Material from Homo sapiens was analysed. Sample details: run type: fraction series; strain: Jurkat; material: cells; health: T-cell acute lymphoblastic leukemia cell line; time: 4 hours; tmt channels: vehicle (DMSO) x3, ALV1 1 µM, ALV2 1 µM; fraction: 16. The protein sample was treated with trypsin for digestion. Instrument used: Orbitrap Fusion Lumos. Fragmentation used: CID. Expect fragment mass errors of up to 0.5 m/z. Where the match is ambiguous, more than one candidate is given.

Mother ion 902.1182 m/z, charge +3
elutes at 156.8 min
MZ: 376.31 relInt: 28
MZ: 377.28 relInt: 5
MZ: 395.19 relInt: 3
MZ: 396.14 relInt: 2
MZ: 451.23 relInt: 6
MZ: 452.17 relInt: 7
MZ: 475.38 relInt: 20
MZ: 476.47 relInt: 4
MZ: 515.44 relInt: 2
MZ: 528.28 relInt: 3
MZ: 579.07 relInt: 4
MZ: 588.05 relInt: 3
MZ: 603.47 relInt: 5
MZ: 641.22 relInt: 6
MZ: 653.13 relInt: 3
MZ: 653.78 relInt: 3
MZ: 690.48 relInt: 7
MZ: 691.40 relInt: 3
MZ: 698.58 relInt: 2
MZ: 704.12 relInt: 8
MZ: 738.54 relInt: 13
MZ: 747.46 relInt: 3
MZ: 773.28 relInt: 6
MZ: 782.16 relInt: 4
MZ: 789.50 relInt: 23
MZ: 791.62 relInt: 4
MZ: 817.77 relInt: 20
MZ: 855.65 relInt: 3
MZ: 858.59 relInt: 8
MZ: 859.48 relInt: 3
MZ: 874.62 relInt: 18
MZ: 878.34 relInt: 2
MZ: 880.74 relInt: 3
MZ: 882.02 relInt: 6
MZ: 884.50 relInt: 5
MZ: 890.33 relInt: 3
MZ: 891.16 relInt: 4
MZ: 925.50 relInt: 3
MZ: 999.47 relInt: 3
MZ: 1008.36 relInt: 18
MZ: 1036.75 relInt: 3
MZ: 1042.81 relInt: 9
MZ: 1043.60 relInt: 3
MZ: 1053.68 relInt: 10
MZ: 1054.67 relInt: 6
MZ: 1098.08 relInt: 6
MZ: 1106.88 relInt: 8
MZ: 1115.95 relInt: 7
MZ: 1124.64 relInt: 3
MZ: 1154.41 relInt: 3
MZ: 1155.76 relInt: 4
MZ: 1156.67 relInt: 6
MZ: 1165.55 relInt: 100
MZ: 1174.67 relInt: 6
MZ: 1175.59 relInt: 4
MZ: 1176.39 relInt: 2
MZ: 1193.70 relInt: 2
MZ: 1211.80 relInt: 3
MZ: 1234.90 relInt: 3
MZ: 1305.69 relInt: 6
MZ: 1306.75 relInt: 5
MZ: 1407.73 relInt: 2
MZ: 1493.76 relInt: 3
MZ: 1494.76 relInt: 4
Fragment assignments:
- 376.31: y1
- 475.38: y2
- 603.47: y3
- 690.48: y4
- 791.62: y5
- 1053.68: y7
- 1124.64: y8
- 1211.80: y9
- 1174.67: b9
- 1305.69: b10
- 1493.76: b12
- 747.46: b12++
- 1008.36: b17++
- 1193.70: y9-H2O
- 738.54: b12-H2O++
- 817.77: b14-H2O++
- 1042.81: b18-H2O++
- 1106.88: b19-H2O++
- 377.28: y1 isotope
- 476.47: y2 isotope
- 1054.67: y7 isotope
- 1175.59: b9 isotope
- 1306.75: b10 isotope
Putative peptide: (tmt)-DLN(deam)SQADSLMTSSAFDTSQVK(tmt) - possible, 55%; else (tmt)-DLNSQ(deam)ADSLMTSSAFDTSQVK(tmt) - possible, 40%
The doubt is over which residue is modified.
Organism: Homo sapiens; Measured neutral mass: 2703.333 Da